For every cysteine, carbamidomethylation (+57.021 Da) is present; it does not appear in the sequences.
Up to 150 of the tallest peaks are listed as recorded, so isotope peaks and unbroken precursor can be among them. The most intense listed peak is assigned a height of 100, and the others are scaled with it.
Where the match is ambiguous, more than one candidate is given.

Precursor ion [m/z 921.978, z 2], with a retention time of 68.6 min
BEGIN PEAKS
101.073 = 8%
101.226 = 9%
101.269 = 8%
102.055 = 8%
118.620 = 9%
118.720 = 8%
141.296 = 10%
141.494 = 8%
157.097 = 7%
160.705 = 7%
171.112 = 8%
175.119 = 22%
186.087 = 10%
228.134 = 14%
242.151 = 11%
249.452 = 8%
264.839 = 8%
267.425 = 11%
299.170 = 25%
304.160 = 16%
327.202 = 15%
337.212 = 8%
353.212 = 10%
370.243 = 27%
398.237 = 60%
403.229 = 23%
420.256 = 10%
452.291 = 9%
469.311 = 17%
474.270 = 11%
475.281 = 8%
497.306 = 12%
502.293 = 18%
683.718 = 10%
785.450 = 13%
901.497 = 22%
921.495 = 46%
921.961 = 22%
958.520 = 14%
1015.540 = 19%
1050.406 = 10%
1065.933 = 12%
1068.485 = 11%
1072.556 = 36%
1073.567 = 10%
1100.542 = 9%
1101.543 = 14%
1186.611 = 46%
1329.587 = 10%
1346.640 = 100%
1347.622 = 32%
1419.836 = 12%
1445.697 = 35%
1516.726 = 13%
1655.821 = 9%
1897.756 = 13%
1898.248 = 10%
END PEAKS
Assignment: VGVAAVCNGGGGASAIVVER [98%]
PTMs: only the fixed ones | Calculated mass: 1841.9418 Da | Intensity explained: 60% | Precursor neutral mass: 1841.941 Da
Peak assignments: 175.12 = y1, 304.16 = y2, 403.23 = y3, 502.29 = y4, 901.50 = y9, 958.52 = y10, 1015.54 = y11, 1072.56 = y12, 1186.61 = y13, 1346.64 = y14, 1445.70 = y15, 1516.73 = y16, 157.10 = b2, 327.20 = b4, 398.24 = b5, 497.31 = b6, 1329.59 = y14-NH3, 370.24 = a5, 469.31 = a6, 171.11 = int(VA), 186.09 = int(GGA), 228.13 = int(GVA), 299.17 = int(GVAA), 102.06 = imm E, 1073.57 = y12 iso1

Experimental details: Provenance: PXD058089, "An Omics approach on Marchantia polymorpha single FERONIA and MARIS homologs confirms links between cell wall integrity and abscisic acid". The sample comes from Marchantia polymorpha. Digestion: trypsin. Precursors were fragmented using HCD; instrument: Q Exactive Plus.